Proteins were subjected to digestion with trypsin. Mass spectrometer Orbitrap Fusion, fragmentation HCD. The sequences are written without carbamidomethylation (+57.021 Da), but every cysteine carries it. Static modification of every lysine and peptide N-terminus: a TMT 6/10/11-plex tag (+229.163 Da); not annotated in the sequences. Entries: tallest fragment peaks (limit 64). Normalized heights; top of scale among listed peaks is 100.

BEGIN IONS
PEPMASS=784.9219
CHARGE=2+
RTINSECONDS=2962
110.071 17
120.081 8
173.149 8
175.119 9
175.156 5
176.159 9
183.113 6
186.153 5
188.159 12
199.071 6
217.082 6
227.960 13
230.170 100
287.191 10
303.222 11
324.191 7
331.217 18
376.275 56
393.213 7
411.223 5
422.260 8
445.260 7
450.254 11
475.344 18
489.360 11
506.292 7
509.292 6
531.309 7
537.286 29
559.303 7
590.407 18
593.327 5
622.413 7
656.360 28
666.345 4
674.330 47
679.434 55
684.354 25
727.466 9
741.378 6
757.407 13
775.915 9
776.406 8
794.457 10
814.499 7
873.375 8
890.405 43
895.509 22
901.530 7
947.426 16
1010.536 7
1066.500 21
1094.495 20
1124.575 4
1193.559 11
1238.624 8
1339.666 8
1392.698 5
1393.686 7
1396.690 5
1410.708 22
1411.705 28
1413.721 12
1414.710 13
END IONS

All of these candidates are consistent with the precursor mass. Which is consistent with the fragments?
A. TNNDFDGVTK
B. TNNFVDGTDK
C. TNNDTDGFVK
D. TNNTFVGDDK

Which one? C, TNNDTDGFVK. The matched b and y ions number 10 for A, 8 for B, 17 for C and 8 for D.

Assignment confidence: 0.99
Assigned peaks:
376.275  y1
475.344  y2
622.413  y3
679.434  y4
794.457  y5
895.509  y6
1010.536  y7
1124.575  y8
1238.624  y9
331.217  b1
445.260  b2
559.303  b3
674.330  b4
890.405  b6
947.426  b7
1094.495  b8
1193.559  b9
873.375  b6-NH3
303.222  a1
531.309  a3
1066.500  a8
775.915  parent-H2O 2+
776.406  parent-NH3 2+
199.071  int. DT-H2O
217.082  int. DT
120.081  imm(F)
230.170  whole tag